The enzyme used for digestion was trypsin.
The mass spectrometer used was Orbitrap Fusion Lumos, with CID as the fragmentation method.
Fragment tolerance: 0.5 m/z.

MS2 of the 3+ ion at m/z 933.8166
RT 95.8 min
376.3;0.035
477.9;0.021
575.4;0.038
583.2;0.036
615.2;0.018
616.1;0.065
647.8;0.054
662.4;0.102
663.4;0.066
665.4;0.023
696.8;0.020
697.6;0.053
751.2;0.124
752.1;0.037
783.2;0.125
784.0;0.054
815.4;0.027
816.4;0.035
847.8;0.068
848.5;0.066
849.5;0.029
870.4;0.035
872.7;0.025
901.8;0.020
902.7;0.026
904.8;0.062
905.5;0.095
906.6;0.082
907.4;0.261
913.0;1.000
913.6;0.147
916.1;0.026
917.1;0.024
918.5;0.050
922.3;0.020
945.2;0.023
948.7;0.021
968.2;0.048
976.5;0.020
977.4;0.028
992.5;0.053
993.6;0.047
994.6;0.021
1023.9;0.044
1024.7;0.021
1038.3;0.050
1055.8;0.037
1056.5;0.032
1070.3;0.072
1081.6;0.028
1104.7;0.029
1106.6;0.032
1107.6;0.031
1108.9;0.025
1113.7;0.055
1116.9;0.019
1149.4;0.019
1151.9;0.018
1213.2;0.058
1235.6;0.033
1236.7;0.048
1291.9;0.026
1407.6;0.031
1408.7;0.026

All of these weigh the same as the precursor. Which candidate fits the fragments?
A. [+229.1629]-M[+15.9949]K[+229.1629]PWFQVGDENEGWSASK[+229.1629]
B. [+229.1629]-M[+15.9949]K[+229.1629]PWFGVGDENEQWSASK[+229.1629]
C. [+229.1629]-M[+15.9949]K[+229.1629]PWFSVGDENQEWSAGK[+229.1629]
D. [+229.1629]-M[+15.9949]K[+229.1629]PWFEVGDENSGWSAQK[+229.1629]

Candidate D: [+229.1629]-M[+15.9949]K[+229.1629]PWFEVGDENSGWSAQK[+229.1629]. The counts of b and y ions that match are 8 for A, 2 for B, 6 for C and 16 for D.

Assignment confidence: confident, 99%
What each peak is:
783.2	b9++
662.4	y4
905.5	y6
848.5	y5
992.5	y7
575.4	y3
376.3	y1
1235.6	y9
1106.6	y8
1407.6	y11
849.5	y5 M+1
1408.7	y11 M+1